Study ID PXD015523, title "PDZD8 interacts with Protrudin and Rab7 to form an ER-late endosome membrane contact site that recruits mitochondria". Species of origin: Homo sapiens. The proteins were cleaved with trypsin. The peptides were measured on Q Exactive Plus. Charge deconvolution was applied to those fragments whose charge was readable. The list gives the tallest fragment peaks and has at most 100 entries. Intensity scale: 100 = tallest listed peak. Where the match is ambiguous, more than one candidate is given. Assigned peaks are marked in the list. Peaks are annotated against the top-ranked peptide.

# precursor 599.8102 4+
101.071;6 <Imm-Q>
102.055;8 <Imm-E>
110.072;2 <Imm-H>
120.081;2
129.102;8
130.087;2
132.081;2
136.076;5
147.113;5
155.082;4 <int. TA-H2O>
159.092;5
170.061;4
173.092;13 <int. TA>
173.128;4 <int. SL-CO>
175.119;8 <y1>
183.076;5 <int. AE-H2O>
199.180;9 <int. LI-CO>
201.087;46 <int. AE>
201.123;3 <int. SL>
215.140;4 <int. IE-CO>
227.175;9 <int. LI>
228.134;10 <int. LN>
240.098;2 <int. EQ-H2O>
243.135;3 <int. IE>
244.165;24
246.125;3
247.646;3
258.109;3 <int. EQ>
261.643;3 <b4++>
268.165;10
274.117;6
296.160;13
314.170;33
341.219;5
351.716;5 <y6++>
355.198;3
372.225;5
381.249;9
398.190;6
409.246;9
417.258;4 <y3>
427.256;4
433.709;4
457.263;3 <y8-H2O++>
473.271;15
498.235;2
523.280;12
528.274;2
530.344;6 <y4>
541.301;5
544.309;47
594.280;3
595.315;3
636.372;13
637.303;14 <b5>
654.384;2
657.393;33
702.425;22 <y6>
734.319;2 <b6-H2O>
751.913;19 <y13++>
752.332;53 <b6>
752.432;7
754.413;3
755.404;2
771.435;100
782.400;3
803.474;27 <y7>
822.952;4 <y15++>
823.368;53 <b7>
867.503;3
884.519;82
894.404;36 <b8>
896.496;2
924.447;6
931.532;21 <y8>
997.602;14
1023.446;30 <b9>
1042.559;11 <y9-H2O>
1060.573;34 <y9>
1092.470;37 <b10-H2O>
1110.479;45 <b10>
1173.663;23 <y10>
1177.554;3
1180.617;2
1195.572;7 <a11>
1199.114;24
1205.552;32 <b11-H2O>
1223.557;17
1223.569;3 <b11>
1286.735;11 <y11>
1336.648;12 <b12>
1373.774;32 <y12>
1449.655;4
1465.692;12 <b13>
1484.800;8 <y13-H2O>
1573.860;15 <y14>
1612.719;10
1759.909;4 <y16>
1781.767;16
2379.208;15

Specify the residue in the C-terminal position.
R (arginine).

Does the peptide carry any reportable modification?
No, none.

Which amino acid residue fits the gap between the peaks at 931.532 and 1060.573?
Gap: 129.041 | Match: glutamate (E) | Residue mass: 129.043

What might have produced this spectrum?
LRDHDDAAESLIEQTTALNKR
Confidence in the match: 99%